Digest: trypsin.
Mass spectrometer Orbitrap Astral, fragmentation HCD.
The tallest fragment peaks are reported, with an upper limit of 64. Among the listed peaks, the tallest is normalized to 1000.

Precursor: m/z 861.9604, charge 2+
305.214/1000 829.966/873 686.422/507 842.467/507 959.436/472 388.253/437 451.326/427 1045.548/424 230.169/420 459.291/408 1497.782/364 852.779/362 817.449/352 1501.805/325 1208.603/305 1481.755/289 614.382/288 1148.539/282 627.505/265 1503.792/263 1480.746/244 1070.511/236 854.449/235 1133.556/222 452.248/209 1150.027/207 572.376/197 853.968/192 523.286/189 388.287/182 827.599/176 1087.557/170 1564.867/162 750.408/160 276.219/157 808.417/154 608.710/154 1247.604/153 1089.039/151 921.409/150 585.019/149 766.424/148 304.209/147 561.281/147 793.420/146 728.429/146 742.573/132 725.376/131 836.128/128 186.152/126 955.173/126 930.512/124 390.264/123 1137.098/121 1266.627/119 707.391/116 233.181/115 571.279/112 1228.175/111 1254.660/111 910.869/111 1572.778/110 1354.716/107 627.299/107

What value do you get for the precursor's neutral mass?
In daltons, 1721.906, from (m/z − 1.00728) × 2.

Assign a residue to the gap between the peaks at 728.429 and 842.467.
gap=114.038; residue=asparagine (N); residue mass=114.043

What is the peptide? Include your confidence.
[TMTpro]-M[Oxidation]ALNMNNYK[TMTpro]
Estimated confidence: 99%
Could also be: none close

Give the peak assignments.
y_1 at 451.326, y_2 at 614.382, y_3 at 728.429, y_4 at 842.467, y_6 at 1087.557, b_1 at 452.248, b_2 at 523.286, b_4 at 750.408, y_6-NH3 at 1070.511, y_8-NH3 at 1254.660, b_2-CH4SO at 459.291, b_5-CH4SO at 817.449, b_8-CH4SO at 1208.603, precursor-CH4SO²⁺ at 829.966, tag ion at 305.214

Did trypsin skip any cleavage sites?
Count: 0.